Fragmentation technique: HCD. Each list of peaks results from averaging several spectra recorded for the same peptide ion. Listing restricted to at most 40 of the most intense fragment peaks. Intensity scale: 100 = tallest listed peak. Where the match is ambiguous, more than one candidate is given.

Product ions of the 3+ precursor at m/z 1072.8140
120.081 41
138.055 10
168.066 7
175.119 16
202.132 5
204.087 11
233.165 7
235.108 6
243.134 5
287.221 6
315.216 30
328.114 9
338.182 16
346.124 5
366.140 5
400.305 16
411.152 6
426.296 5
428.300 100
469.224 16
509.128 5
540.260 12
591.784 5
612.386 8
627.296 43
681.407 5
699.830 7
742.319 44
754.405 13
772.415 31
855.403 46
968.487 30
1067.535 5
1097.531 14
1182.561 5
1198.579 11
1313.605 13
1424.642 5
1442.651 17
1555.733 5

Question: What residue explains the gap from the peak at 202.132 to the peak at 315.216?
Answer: Subtraction gives 113.084, which matches the residue mass of leucine or isoleucine (L/I) (113.084).

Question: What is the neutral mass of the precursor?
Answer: 3215.420 Da = 3 × (m/z − 1.00728).

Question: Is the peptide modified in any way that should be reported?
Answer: The answer is yes: an iTRAQ 4-plex tag on the N-terminus, carbamidomethylation on C6 and phosphorylation on S8.

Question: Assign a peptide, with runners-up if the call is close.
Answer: (itraq4)-GLLPSC(cam)PS(ph)EDFSFIEDTEILDSAMYR (prob. 98%)

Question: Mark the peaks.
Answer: 120.081 (immonium F); 175.119 (y1); 202.132 (b1); 235.108 (internal FS); 243.134 (internal IE); 287.221 (a2); 315.216 (b2); 328.114 (internal EDT-H2O); 338.182 (y2); 346.124 (internal EDT); 400.305 (a3); 428.300 (b3); 469.224 (y3); 509.128 (internal PS(ph)ED); 540.260 (y4); 612.386 (b5); 627.296 (y5); 742.319 (y6); 754.405 (b6-H2O); 772.415 (b6); 855.403 (y7); 968.487 (y8); 1067.535 (b9-H3PO4); 1097.531 (y9); 1182.561 (b10-H3PO4); 1198.579 (y10); 1313.605 (y11); 1424.642 (y12-H2O); 1442.651 (y12); 1555.733 (y13)